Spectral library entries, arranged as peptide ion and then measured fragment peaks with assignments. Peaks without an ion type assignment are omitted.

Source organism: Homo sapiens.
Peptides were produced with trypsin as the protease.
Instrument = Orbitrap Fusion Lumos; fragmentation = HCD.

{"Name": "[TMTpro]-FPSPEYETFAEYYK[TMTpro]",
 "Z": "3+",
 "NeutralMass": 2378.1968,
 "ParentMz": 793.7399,
 "msms": [[120.081, 31, "immonium F"], [136.075, 67, "immonium Y"], [191.117, 5, "int. FA-CO"], [199.107, 4, "int. PE-CO"], [201.086, 6, "int. AE"], [213.086, 5, "int. ET-H2O"], [219.112, 3, "int. FA"], [221.128, 11, "int. TF-CO"], [227.102, 15, "int. PE"], [231.097, 4, "int. ET"], [249.123, 7, "int. TF"], [265.118, 5, "int. EY-CO"], [293.113, 13, "int. EY"], [305.214, 12, "whole tag"], [320.161, 3, "int. TFA"], [348.155, 6, "int. FAE"], [376.150, 19, "int. YET-H2O"], [390.165, 8, "int. PEY"], [394.160, 5, "int. YET"], [424.288, 6, "a1"], [449.203, 5, "int. ETFA"], [451.320, 86, "y1"], [452.283, 60, "b1"], [519.208, 10, "int. PEYE"], [614.383, 90, "y2"], [618.357, 20, "b3-H2O"], [620.253, 4, "int. PEYET"], [636.367, 68, "b3"], [777.447, 38, "y3"], [862.463, 100, "b5"], [888.480, 5, "y4-H2O"], [906.490, 25, "y4"], [977.526, 20, "y5"], [1025.526, 17, "b6"], [1124.595, 5, "y6"], [1125.596, 5, "y6 M+1"], [1154.569, 21, "b7"], [1237.606, 19, "b8-H2O"], [1255.615, 13, "b8"]]}
ID confidence: very high, 99%

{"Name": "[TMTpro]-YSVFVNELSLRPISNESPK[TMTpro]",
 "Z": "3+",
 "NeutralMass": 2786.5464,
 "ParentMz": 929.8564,
 "msms": [[120.081, 41, "immonium F"], [305.214, 48, "whole tag"], [440.283, 21, "a1"], [451.321, 57, "y1"], [468.278, 77, "b1"], [548.373, 100, "y2"], [555.310, 54, "b2"], [635.405, 41, "y3"], [654.378, 61, "b3"], [801.447, 57, "b4"], [806.955, 40, "b11²⁺"], [822.981, 28, "y12²⁺"], [823.486, 44, "y12²⁺ M+1"], [900.513, 37, "b5"], [923.850, 24, "parent-H2O³⁺"], [965.521, 29, "y6"], [1014.564, 19, "b6"], [1077.083, 28, "b16²⁺"], [1117.132, 24, "y17²⁺"], [1120.596, 30, "b17²⁺"], [1121.100, 60, "b17²⁺ M+1"], [1143.604, 32, "b7"], [1144.604, 34, "b7 M+1"], [1160.641, 26, "y18²⁺"], [1175.658, 72, "y8"]]}
ID confidence: very high, 99%

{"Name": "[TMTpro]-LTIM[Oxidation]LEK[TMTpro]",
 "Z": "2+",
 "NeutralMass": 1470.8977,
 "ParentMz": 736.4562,
 "msms": [[305.214, 8, "whole tag"], [390.304, 6, "a1"], [418.299, 18, "b1"], [451.320, 18, "y1"], [519.347, 12, "b2"], [580.363, 9, "y2"], [604.436, 10, "a3"], [614.420, 3, "b3-H2O"], [632.430, 11, "b3"], [676.425, 2, "y3-NH3"], [693.447, 8, "y3"], [704.458, 100, "parent-CH4SO²⁺"], [715.468, 6, "b4-CH4SO"], [776.484, 14, "y4-CH4SO"], [779.466, 4, "b4"], [828.553, 4, "b5-CH4SO"], [840.482, 4, "y4"], [889.568, 5, "y5-CH4SO"], [892.550, 3, "b5"], [953.567, 3, "y5"], [957.595, 6, "b6-CH4SO"], [990.616, 13, "y6-CH4SO"], [1021.591, 4, "b6"], [1054.615, 5, "y6"]]}
ID confidence: very high, 99%

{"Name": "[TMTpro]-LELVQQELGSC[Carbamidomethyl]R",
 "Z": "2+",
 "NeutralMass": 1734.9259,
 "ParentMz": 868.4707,
 "msms": [[158.092, 7, "y1-NH3"], [175.119, 34, "y1"], [305.215, 27, "whole tag"], [318.123, 21, "y2-NH3"], [335.150, 9, "y2"], [390.303, 29, "a1"], [405.156, 8, "y3-NH3"], [418.299, 54, "b1"], [462.177, 10, "y4-NH3"], [479.203, 19, "y4"], [519.346, 10, "a2"], [547.342, 56, "b2"], [592.287, 52, "y5"], [660.426, 56, "b3"], [721.330, 14, "y6"], [731.503, 7, "a4"], [759.494, 57, "b4"], [849.389, 17, "y7"], [859.469, 24, "parent-H2O²⁺"], [859.960, 17, "parent-NH3²⁺"], [887.553, 26, "b5"], [960.417, 7, "y8-NH3"], [977.446, 44, "y8"], [1015.610, 20, "b6"], [1076.515, 43, "y9"], [1144.654, 31, "b7"], [1189.598, 61, "y10"], [1257.738, 13, "b8"], [1318.641, 100, "y11"], [1401.802, 8, "b10"]]}
ID confidence: very high, 99%